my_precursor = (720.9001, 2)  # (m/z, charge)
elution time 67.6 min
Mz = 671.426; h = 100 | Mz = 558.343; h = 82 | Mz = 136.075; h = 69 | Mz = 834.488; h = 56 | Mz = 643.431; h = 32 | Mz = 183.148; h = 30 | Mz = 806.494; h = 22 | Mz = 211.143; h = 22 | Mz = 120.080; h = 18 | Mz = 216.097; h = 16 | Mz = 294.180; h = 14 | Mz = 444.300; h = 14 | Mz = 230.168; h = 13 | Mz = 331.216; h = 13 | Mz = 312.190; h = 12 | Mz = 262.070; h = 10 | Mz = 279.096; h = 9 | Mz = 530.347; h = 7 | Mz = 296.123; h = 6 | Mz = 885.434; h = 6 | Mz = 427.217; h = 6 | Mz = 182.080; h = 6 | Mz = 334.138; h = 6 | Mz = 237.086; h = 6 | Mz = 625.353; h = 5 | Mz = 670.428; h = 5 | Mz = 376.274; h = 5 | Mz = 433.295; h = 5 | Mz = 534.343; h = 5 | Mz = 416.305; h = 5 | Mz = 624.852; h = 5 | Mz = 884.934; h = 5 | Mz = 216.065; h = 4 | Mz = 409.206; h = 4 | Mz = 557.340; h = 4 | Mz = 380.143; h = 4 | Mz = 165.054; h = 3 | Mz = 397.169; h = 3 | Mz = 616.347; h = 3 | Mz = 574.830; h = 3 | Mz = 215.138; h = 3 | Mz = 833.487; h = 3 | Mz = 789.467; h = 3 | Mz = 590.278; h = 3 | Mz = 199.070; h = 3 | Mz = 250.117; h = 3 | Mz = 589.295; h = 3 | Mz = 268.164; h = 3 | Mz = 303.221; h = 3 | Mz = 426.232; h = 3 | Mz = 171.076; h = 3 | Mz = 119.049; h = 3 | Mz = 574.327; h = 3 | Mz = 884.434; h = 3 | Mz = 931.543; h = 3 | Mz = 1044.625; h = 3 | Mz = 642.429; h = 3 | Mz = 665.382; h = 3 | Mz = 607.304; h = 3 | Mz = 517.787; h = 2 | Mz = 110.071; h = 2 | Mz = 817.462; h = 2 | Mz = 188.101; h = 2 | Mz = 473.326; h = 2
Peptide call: (tmt)-TINLYPLTNY (secure)
PTMs: a TMT 6/10/11-plex tag on the N-terminus; Chemical formula: C65[13C]4H106N13[15N]O19; Monoisotopic mass: 1439.7863 Da; Error: -0.5 ppm; Intensity explained: 79%; Bonds covered: 9 of 9; Protein's organism: Homo sapiens; Specificity: one end was not made by the enzyme
Annotation:
- 182.080: y1+
- 296.123: y2+
- 397.169: y3+
- 607.304: y5+
- 331.216: b1+
- 444.300: b2+
- 558.343: b3+
- 671.426: b4+
- 834.488: b5+
- 931.543: b6+
- 1044.625: b7+
- 279.096: y2-NH3+
- 380.143: y3-NH3+
- 589.295: y5-H2O+
- 590.278: y5-NH3+
- 817.462: b5-NH3+
- 303.221: a1+
- 416.305: a2+
- 530.347: a3+
- 643.431: a4+
- 806.494: a5+
- 183.148: internal PL-CO
- 188.101: internal TN-CO
- 211.143: internal PL
- 215.138: internal LT
- 216.097: internal TN
- 294.180: internal PLT-H2O
- 312.190: internal PLT
- 426.232: internal PLTN
- 136.075: imm Y
- 230.168: tag ion

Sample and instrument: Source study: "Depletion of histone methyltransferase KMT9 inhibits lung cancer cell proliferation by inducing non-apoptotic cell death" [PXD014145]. The biological material was derived from Homo sapiens. Sample conditions: strain: A549; material: cells; time: 3 days after transfection; medium: DMEM with 10% fetal calf serum; mixed conditions: siControl and siKMT9alpha knock-down, 4 replicates each. Proteins were cut into peptides with trypsin. Note that the data were acquired on Q Exactive with HCD fragmentation.